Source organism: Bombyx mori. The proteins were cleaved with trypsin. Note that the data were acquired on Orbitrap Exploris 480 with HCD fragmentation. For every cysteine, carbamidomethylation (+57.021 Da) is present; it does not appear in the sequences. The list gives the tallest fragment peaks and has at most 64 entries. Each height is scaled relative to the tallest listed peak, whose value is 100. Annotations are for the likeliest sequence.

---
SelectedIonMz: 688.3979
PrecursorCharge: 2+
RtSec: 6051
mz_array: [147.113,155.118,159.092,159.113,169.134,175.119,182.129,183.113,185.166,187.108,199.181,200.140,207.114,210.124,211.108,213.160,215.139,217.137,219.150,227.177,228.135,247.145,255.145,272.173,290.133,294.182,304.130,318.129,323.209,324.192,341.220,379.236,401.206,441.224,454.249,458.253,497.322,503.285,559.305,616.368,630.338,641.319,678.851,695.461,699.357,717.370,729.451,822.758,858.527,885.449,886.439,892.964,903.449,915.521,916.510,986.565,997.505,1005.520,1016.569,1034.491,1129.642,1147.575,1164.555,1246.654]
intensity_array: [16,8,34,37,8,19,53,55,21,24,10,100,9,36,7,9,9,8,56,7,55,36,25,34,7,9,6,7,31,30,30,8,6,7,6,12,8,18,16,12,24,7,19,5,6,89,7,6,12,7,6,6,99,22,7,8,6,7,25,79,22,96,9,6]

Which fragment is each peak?
y1	147.113
y5	503.285
y6	616.368
y7	729.451
y9	915.521
y10	1016.569
y11	1129.642
b2	247.145
a2	219.150

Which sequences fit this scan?
#1 FVLTGEIIGGELK (99%)
Further peaks fit a co-eluting peptide: QVLMWSATWPR/2 at m/z 687.85, with y1 175.119, b2 228.135, y2 272.173, b3 341.220, y3 458.253, y5 630.338, y6 717.370, y7 903.449, y8 1034.491, y9 1147.575